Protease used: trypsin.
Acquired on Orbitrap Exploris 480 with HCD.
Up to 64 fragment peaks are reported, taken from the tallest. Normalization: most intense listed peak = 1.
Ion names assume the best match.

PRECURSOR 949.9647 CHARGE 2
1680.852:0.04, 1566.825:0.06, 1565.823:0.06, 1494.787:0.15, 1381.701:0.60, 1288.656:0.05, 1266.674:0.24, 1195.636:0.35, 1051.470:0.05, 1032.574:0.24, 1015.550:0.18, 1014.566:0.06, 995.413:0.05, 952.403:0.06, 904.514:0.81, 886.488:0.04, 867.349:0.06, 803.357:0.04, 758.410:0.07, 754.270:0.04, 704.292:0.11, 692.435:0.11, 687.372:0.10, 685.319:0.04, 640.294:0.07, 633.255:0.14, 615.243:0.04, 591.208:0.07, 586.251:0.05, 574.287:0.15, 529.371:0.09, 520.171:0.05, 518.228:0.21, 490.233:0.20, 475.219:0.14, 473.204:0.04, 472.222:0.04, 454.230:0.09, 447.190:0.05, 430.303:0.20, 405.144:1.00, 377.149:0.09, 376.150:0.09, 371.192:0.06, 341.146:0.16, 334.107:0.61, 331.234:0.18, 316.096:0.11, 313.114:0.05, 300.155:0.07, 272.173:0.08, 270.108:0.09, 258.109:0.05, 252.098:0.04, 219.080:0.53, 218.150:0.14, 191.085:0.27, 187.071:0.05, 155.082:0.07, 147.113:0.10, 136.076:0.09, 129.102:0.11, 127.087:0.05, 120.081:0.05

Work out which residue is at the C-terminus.
The residue is lysine (K).

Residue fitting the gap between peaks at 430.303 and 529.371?
The peaks are 99.068 apart, matching valine (V) with residue mass 99.068.

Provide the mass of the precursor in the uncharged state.
1897.915 Da, from (m/z − 1.00728) × 2.

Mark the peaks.
y1-H2O (129.102) | immonium Y (136.076) | y1 (147.113) | b2-CH4SO (155.082) | int(AD) (187.071) | a2 (191.085) | y2 (218.150) | b2 (219.080) | int(ADA) (258.109) | b3-CH4SO (270.108) | int(DAI) (300.155) | b3-H2O (316.096) | y3 (331.234) | b3 (334.107) | b4-CH4SO (341.146) | int(ADAI) (371.192) | int(PDY) (376.150) | a4 (377.149) | b4 (405.144) | y4 (430.303) | b5-CH4SO (454.230) | int(PDYV) (475.219) | a5 (490.233) | b5 (518.228) | y5 (529.371) | int(PDYVV) (574.287) | b6-H2O (615.243) | b6 (633.255) | b7-CH4SO (640.294) | int(PDYVVL) (687.372) | y6 (692.435) | b7 (704.292) | b8-CH4SO (803.357) | b8 (867.349) | y8 (904.514) | b9 (995.413) | y9-H2O (1014.566) | y9-NH3 (1015.550) | y9 (1032.574) | y10 (1195.636) | y11 (1266.674) | y12 (1381.701) | y13 (1494.787) | y14 (1565.823) | y14 M+1 (1566.825) | y15 (1680.852)

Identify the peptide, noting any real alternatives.
M(+15.99)ADAIDAYQPDYVVLAK - 0.99

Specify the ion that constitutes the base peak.
The peak at m/z 405.144 is the ion b4, which here means the first 4 residues (MADA), charge 1+.

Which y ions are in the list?
y1, y2, y3, y4, y5, y6, y8, y9, y10, y11, y12, y13, y14 and y15.

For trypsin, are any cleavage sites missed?
Zero.

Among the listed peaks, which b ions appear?
b2, b3, b4, b5, b6, b7, b8 and b9.